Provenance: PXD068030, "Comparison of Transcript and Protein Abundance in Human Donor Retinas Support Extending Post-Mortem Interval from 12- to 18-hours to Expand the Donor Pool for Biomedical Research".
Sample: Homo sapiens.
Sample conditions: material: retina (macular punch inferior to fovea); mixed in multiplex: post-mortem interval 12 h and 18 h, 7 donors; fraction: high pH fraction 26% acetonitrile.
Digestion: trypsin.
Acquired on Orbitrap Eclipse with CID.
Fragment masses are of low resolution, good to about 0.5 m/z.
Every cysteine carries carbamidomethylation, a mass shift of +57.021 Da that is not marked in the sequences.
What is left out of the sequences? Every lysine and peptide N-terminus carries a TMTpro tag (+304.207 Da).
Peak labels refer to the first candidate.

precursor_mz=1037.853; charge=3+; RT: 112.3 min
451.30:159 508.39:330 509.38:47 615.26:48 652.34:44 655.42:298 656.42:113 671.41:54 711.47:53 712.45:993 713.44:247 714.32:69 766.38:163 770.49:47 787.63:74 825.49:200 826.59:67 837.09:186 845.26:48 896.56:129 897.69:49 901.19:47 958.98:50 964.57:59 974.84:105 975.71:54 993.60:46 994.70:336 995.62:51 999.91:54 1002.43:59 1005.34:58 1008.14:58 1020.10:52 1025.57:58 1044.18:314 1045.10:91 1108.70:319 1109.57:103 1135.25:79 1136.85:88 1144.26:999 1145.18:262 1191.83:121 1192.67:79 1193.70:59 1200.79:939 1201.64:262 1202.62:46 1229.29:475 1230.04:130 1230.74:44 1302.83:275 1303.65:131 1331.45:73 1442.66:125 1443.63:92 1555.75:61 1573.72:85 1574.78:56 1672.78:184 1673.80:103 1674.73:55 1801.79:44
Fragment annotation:
mz,ion
451.30,y1
508.39,y2
509.38,y2 iso1
652.34,b3
655.42,y3
656.42,y3 iso1
711.47,y11-H2O++
712.45,y4
713.44,y4 iso1
766.38,b4
787.63,b11++
825.49,y5
826.59,y5 iso1
837.09,b12++
896.56,y6
897.69,y6 iso1
958.98,b14++
964.57,b6
994.70,b15++
1008.14,y16-H2O++
1025.57,y7
1044.18,b16++
1108.70,b17++
1135.25,b18-H2O++
1144.26,b18++
1191.83,b19-H2O++
1200.79,b19++
1229.29,b20++
1230.74,y20++
1302.83,b21++
1442.66,b10
1443.63,b10 iso1
1555.75,b11-H2O
1573.72,b11
1574.78,b11 iso1
1672.78,b12
1673.80,b12 iso1
1801.79,b13
ID: EFANPTDDTFMVEDAVEAIGFGK
Conf.: secure, 99%
Modifications: only the fixed ones | Calculated monoisotopic mass: 3110.5404 Da | Explained intensity: 79% | Bond coverage: 16 of 22 | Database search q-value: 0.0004 | Protein: Synaptic vesicle 2-related protein (SVOP, Q8N4V2) | Residues: 59-81 | Taxon: Homo sapiens | Order not fixed by the main ion series: E1-A3, P5-T6, D7-F10